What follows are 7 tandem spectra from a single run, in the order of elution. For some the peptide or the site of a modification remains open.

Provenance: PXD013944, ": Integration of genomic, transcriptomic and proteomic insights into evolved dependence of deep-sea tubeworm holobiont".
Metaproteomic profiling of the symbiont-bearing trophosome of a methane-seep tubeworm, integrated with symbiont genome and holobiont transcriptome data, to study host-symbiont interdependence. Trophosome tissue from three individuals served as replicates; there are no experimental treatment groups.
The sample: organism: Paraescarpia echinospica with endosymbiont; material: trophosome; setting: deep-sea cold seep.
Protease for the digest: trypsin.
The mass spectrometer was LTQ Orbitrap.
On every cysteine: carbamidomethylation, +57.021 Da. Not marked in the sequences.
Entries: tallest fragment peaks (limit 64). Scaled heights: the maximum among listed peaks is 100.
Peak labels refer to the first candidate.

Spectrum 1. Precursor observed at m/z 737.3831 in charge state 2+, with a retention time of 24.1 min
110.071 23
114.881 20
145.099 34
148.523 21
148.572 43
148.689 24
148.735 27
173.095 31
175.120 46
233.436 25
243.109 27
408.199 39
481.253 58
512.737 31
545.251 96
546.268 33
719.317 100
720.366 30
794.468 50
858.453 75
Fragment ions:
ion	m/z
imm(H)	110.071
a2	145.099
b2	173.095
internal GAN	243.109
y3	408.199
y4-CH4SO	481.253
y4	545.251
y7	858.453
Interpretation: ATSGANLSLIHM[Oxidation]NK picked at isotope +1 (likely, 75%)

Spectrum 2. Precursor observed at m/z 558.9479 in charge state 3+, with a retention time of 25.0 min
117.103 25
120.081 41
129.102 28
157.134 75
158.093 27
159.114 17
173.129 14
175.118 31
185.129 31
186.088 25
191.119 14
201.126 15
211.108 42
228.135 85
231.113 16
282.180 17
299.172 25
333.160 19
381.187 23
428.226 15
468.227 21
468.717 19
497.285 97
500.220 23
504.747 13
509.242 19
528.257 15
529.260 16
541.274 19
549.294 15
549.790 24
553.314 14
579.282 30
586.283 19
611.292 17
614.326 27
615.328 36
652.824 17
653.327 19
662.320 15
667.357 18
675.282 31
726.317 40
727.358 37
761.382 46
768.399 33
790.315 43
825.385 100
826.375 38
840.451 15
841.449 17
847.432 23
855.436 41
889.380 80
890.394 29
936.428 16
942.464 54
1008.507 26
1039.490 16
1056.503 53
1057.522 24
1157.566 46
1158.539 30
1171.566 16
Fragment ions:
ion	m/z
imm(F)	120.081
a2	157.134
y1-NH3	158.093
y1	175.118
b2	185.129
b3	299.172
y7²⁺	428.226
y4	553.314
y10²⁺	579.282
y11²⁺	652.824
y11²⁺ isotope	653.327
y5	667.357
y6	768.399
y7	855.436
y8	942.464
y9-NH3	1039.490
y9	1056.503
y10	1157.566
Interpretation: ALNAFTNSSTNSYKR picked at isotope +1 (near certain, 99%)

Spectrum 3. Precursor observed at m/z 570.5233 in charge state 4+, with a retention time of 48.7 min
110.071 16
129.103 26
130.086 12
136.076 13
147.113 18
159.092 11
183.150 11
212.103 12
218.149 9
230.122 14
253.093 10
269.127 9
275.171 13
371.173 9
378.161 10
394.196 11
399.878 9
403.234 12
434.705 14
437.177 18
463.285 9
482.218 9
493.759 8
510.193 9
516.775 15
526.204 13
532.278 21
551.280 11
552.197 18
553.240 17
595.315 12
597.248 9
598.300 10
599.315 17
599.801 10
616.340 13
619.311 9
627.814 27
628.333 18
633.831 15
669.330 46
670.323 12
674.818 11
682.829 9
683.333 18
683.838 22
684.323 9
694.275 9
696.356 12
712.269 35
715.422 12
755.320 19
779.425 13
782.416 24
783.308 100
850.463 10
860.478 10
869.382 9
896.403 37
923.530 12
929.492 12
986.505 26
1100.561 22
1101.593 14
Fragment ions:
ion	m/z
imm(H)	110.071
y1-H2O	129.103
y1-NH3	130.086
y1	147.113
imm(W)	159.092
internal PN	212.103
y2	218.149
internal DH	253.093
internal GPN	269.127
y3	275.171
y11³⁺	399.878
y4	403.234
y9²⁺	493.759
internal WDHS	526.204
y5	532.278
b5	597.248
y11²⁺	599.315
y12-NH3²⁺	619.311
y12²⁺	627.814
y6	669.330
y13-H2O²⁺	682.829
y13-NH3²⁺	683.333
y13-NH3²⁺ isotope	683.838
b6	712.269
y7	782.416
b7	783.308
b8	896.403
y8	929.492
y9	986.505
y10	1100.561
Interpretation: AWDHSDALQGPNGFLHEQGAK picked at isotope +1 (near certain, 98%)

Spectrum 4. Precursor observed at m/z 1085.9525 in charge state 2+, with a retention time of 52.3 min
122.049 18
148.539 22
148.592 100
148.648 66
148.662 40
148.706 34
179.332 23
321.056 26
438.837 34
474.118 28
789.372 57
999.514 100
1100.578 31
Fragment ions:
ion	m/z
y7	789.372
y9	999.514
y10	1100.578
Interpretation: VCDCTMDGMTPIPTEGTER picked at isotope +1 (toss-up, 60%)

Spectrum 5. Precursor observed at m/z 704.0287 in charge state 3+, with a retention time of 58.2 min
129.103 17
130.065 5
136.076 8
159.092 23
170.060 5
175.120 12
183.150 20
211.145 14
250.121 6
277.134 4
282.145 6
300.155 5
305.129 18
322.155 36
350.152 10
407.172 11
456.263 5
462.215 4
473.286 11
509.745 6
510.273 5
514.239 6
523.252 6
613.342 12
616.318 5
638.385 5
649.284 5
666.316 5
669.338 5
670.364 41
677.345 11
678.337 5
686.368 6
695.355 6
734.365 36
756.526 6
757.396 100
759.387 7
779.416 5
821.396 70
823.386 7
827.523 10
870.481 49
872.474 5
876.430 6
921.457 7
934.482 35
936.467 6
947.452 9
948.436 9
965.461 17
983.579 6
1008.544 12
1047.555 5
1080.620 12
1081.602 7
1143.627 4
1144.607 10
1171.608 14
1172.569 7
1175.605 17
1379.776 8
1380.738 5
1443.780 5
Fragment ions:
ion	m/z
imm(Y)	136.076
imm(W)	159.092
y1	175.120
internal PI-CO	183.150
internal PI	211.145
internal PTT-H2O	282.145
internal PTT	300.155
a2	322.155
b2	350.152
b3	407.172
y4-NH3	456.263
y4	473.286
b9-NH3²⁺	523.252
y6-CH4SO	613.342
b5-NH3	649.284
b5	666.316
y7-CH4SO	670.364
y6	677.345
y7	734.365
y8-CH4SO	757.396
y8	821.396
y9-CH4SO	870.481
y9	934.482
b8-H2O	947.452
b8-NH3	948.436
b8	965.461
y10	1047.555
y11-CH4SO	1080.620
y11	1144.607
b10	1175.605
y14-CH4SO	1379.776
y14	1443.780
Interpretation: WYGMKPTTPIISGGM[Oxidation]NALR picked at isotope +1 (near certain, 99%)

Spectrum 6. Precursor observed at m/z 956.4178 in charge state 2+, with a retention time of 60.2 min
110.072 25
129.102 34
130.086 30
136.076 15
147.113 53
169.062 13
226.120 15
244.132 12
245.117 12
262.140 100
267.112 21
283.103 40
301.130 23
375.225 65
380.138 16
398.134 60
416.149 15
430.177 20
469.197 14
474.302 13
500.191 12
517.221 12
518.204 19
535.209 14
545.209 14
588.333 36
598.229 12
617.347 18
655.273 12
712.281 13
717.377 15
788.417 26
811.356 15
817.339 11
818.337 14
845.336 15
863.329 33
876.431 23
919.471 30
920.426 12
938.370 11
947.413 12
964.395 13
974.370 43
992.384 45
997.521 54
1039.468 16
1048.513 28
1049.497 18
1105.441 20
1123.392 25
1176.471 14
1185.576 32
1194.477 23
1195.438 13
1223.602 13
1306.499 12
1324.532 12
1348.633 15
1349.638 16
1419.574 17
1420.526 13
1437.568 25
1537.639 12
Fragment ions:
ion	m/z
imm(H)	110.072
y1-H2O	129.102
y1-NH3	130.086
imm(Y)	136.076
y1	147.113
b2-H2O	169.062
y2-H2O	244.132
y2-NH3	245.117
y2	262.140
internal HE	267.112
b3-H2O	283.103
internal YH	301.130
y3	375.225
b4-H2O	398.134
b4	416.149
b5-H2O	545.209
y6	588.333
y7	717.377
y8	788.417
b7-H2O	845.336
b7	863.329
y9	919.471
prec-NH3²⁺	947.413
b8-H2O	974.370
b8	992.384
y10	1048.513
y11	1185.576
y12	1348.633
y12 isotope	1349.638
b13-NH3	1420.526
Interpretation: EGNDFYHEMAEGGVLDK picked at isotope +1 (near certain, 99%)

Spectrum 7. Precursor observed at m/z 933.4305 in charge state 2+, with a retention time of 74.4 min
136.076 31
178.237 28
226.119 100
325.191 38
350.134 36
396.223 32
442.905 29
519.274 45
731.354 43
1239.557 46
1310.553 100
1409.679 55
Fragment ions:
ion	m/z
internal PQVA	396.223
y4	519.274
y6	731.354
y11	1310.553
Interpretation: VMPQVASCFNPDAWSR picked at isotope +1 (toss-up, 60%)